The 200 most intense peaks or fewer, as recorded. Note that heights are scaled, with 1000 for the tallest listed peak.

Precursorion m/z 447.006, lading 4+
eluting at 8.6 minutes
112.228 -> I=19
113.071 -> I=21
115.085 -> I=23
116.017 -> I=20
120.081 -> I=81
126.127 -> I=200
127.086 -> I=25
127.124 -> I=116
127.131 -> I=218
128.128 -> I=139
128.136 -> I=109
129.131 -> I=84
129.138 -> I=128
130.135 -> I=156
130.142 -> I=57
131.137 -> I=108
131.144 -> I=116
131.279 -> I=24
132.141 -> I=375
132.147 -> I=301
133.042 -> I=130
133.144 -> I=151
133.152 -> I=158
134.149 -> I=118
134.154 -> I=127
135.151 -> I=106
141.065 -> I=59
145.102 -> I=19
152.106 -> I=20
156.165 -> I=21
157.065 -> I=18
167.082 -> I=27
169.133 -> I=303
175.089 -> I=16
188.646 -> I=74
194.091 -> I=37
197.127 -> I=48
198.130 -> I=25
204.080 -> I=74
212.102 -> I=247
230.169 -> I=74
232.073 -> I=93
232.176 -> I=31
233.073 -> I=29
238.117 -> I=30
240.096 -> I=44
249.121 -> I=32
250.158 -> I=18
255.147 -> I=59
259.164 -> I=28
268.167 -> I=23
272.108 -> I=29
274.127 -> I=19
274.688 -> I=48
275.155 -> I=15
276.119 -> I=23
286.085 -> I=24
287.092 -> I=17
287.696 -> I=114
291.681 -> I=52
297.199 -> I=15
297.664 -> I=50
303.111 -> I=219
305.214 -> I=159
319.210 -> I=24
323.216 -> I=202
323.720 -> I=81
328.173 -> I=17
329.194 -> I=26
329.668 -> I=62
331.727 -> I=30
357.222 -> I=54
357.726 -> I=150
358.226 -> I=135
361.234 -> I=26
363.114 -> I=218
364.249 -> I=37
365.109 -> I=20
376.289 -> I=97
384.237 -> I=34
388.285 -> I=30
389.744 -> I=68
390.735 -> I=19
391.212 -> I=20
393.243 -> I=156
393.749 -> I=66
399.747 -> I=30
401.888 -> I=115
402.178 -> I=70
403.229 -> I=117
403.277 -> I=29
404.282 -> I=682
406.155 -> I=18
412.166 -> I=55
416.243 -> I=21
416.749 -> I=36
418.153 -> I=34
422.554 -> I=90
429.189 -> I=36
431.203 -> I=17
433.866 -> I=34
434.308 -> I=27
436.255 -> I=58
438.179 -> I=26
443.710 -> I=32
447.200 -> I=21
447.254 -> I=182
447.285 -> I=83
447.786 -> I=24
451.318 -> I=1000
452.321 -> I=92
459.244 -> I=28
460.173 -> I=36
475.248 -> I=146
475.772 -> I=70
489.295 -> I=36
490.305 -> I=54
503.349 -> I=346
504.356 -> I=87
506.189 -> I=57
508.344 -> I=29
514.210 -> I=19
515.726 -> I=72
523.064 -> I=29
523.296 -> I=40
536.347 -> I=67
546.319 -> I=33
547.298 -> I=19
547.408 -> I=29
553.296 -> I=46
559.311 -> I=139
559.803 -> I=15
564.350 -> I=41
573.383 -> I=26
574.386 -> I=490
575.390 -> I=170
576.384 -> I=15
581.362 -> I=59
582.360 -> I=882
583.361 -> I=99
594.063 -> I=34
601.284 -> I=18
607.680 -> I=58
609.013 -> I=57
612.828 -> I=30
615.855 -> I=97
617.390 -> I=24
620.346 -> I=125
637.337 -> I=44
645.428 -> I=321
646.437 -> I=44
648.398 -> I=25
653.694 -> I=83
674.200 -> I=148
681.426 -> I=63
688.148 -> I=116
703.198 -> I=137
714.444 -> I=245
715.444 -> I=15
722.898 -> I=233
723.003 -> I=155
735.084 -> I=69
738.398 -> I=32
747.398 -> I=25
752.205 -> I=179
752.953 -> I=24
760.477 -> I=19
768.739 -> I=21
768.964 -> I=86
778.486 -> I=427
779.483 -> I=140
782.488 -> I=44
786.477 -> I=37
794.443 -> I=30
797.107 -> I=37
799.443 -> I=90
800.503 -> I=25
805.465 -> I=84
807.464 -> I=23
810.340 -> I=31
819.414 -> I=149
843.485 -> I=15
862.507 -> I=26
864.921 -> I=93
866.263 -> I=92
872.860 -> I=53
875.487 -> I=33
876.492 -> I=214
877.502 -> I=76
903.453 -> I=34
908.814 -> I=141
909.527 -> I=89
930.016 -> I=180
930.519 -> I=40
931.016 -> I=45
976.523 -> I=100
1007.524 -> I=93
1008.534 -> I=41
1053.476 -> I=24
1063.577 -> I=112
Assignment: [TMTpro]-VVAAC[Carbamidomethyl]AMPVMK[TMTpro]
Confidence: confident
Intensity explained: 51%
From protein: NADH-ubiquinone oxidoreductase 75 kDa subunit, mitochondrial (NDUFS1, P28331)
Location: 88-98
Organism: Homo sapiens
Order taken from the database: none
Fragment ions: y1 at 451.318 | y2 at 582.360 | y2²⁺ at 291.681 | y3 at 681.426 | y4 at 778.486 | y4²⁺ at 389.744 | y5 at 909.527 | b1 at 404.282 | b2 at 503.349 | b3 at 574.386 | b4 at 645.428 | b5 at 805.465 | b6 at 876.492 | b7 at 1007.524 | y2-H2O at 564.350 | a1 at 376.289 | internal-AAC[Carbamidomethyl] at 303.111 | internal-C[Carbamidomethyl]AM at 363.114 | internal-VAAC[Carbamidomethyl] at 402.178 | Imm-C(cam) at 133.042 | cleaved tag at 305.214 | tag reporter at 126.127 | tag reporter at 127.124 | tag reporter at 127.131 | tag reporter at 128.128 | tag reporter at 128.136 | tag reporter at 129.131 | tag reporter at 129.138 | tag reporter at 130.135 | tag reporter at 130.142 | tag reporter at 131.137 | tag reporter at 131.144 | tag reporter at 132.141 | tag reporter at 132.147 | tag reporter at 133.144 | tag reporter at 133.152 | tag reporter at 134.149 | tag reporter at 134.154 | tag reporter at 135.151 | y1 M+1 at 452.321 | b2 M+1 at 504.356 | b3 M+1 at 575.390 | y2 M+1 at 583.361 | b4 M+1 at 646.437 | y4 M+1 at 779.483 | b6 M+1 at 877.502 | b7 M+1 at 1008.534

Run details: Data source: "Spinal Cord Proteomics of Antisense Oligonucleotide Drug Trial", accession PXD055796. The sample was sourced from Homo sapiens. Experimental condition: run type: fraction series; material: spinal cord tissue; extract: high-pH reversed-phase peptide fraction; fraction: 28. Digestion was done with trypsin. Fragment spectra were generated by HCD and measured on Orbitrap Astral.